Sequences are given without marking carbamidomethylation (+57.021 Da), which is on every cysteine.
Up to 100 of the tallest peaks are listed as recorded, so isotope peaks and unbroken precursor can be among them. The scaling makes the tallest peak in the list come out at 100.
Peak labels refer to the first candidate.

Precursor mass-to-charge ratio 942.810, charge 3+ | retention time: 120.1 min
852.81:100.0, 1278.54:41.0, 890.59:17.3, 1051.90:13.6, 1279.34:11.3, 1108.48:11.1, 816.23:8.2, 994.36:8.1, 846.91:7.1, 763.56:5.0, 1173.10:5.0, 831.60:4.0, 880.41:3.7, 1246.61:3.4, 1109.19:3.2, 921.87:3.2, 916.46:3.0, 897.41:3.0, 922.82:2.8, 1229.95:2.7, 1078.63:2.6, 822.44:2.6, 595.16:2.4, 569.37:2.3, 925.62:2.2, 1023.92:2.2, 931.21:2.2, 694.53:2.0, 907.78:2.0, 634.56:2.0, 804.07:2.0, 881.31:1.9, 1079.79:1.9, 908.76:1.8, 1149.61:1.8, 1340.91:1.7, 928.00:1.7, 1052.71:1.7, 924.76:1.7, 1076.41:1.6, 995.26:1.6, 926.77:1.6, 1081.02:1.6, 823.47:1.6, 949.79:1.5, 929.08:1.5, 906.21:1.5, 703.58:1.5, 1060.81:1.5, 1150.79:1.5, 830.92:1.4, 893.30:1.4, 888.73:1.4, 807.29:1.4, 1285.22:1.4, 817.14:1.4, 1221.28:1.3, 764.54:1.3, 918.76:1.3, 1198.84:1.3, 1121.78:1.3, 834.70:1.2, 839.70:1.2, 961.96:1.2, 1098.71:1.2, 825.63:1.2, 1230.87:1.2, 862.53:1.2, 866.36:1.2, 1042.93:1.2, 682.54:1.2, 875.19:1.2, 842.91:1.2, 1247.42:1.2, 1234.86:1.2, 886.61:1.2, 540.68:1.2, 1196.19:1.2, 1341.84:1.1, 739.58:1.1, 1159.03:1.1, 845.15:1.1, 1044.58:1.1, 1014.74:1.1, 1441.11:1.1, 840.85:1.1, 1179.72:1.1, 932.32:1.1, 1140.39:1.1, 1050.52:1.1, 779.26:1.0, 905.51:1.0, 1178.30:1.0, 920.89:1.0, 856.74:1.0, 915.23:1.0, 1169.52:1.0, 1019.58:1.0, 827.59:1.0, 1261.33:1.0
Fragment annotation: y6 763.56 | y9 +ESV 1078.63 | y14++ 816.23 | y15++ +E 880.41 | y17++ +LN 994.36 | y18++ +D 1051.90 | y19++ +L 1108.48 | y21++ +NE 1229.95 | y22++ +P 1278.54 | y22+++ 852.81 | y23+++ +L 890.59 | b8-H2O 822.44 | y6 isotope 764.54 | b8-H2O isotope 823.47 | y9 isotope 1079.79
Candidate sequences: {"TGLPNELDLNEPERVAESVELM(ox)NLK": 0.99}
Elemental formula: C120H200N32O44S; Calculated mass: 2825.4117 Da; Bond coverage: 10 of 24; From protein: Lipoyl synthase (lipA, A6QFD6); Residues: 79-103; Organism: Staphylococcus aureus; Neutral mass: 2825.408 Da; Residues whose order the peaks leave open: T1-G2, N5-E6, L9-N10, P12-A16, E17-V19, E20-K25

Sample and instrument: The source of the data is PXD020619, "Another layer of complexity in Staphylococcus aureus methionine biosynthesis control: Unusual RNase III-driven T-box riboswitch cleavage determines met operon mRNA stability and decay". organism=Staphylococcus aureus subsp. aureus str. Newman. The sample: strain: Newman; material: cells; medium: chemically defined medium without methionine; treatment: methionine addition after methionine deprivation; dose: 10 mM methionine; time: 60 min after methionine addition; method: Orbitrap Elite, label-free. Peptides were generated by digestion with trypsin. Fragmented using CID. The fragment scans are low resolution (about ±0.5 m/z).